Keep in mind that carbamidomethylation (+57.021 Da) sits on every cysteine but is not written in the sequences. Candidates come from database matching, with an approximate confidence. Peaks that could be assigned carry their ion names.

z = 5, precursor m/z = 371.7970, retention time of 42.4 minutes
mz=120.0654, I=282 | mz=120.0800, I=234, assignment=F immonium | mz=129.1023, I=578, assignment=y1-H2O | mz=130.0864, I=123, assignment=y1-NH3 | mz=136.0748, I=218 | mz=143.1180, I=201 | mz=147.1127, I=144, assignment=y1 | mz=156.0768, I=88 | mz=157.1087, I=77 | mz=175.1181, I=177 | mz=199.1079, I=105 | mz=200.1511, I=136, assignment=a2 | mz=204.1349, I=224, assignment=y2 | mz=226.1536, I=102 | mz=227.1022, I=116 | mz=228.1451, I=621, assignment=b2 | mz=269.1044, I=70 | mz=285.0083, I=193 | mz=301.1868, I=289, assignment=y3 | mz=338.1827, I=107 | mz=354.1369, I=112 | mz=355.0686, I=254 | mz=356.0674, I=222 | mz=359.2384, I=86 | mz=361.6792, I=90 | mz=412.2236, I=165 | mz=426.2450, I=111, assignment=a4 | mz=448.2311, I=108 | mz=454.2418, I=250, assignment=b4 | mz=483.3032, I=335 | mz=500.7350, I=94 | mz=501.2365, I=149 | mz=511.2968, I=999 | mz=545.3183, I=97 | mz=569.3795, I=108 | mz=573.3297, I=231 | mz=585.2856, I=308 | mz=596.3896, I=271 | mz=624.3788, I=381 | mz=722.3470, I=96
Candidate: RAPEPKPEFHVHEPGK
Assignment confidence: 90%
Elemental formula: C84H127N25O23; Monoisotopic mass: 1853.9537 Da; Mass error: -2.7 ppm; Matched intensity: 32%; Protein match: Titin (Ttn, A0A8I5ZUN3); Species: Rattus norvegicus; Observed mass: 1853.949 Da; Order taken from the database: R1-A2, P3-E4, P5-E13

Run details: Species sampled: Rattus norvegicus. Proteins were digested with trypsin. Measured on Q Exactive.